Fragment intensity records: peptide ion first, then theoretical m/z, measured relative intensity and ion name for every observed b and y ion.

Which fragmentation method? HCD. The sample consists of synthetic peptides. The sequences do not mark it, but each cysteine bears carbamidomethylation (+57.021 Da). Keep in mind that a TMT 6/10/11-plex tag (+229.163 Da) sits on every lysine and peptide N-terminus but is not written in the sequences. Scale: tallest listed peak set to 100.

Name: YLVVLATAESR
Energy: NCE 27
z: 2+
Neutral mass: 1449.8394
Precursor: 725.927
Product m/z  abundance    label
======================================
175.119      17           y1
262.151      100          y2
393.234      48           b1
506.318      37           b2
563.278      8            y5
605.386      37           b3
634.315      14           y6
747.400      23           y7
817.539      19           b5
846.468      32           y8
888.576      13           b6
945.536      23           y9
989.623      7            b7
1058.620     29           y10
1189.703     32           b9

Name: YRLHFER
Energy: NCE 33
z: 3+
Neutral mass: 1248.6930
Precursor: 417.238
Product m/z  abundance    label
======================================
175.119      100          y1
226.119      1            y3^2
275.171      37           b2^2
294.648      36           y4^2
304.162      13           y2
331.713      2            b3^2
351.190      8            y5^2
393.234      11           b1
400.242      35           b4^2
429.241      2            y6^2
451.230      80           y3
473.777      19           b5^2
538.298      63           b6^2
588.289      35           y4
701.373      16           y5

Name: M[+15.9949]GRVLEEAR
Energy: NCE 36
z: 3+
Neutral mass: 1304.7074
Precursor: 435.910
Product m/z  abundance    label
======================================
175.119      72           y1
246.156      64           y2
295.668      6            b3^2
309.166      3            y5^2
375.199      42           y3
377.206      6            b1
401.744      3            b5^2
436.751      11           y7^2
465.262      100          y8^2
466.265      25           b6^2
504.241      66           y4
530.787      6            b7^2
566.305      3            b8^2
617.325      53           y5
716.394      31           y6

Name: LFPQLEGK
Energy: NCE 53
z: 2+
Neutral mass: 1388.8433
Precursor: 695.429
Product m/z  abundance    label
======================================
343.254      100          b1
376.276      13           y1
433.297      30           y2
490.323      22           b2
562.340      13           y3
587.375      1            b3
675.424      9            y4
715.434      4            b4
803.482      2            y5
900.535      2            y6

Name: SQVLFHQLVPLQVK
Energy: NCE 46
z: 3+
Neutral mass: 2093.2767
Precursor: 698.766
Product m/z  abundance    label
======================================
317.202      7            b1
376.276      37           y1
445.261      36           b2
471.274      12           b6^2
475.344      23           y2
535.303      14           b7^2
544.329      74           b3
603.403      15           y3
657.413      100          b4
716.487      7            y4
804.482      77           b5
813.540      23           y5
912.608      2            y6
941.541      7            b6
1069.599     1            b7

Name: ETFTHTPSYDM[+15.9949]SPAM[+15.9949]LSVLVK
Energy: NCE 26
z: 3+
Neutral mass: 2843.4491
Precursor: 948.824
Product m/z  abundance    label
======================================
376.276      25           y1
475.344      17           y2
588.428      25           y3
601.873      8            y9^2
687.497      8            y4
704.833      8            b10^2
774.529      25           y5
778.350      8            b11^2
821.866      25           b12^2
845.435      8            b5
887.613      8            y6
946.483      25           b6
949.994      100          y15^2
979.429      8            b15^2
1202.738     8            y9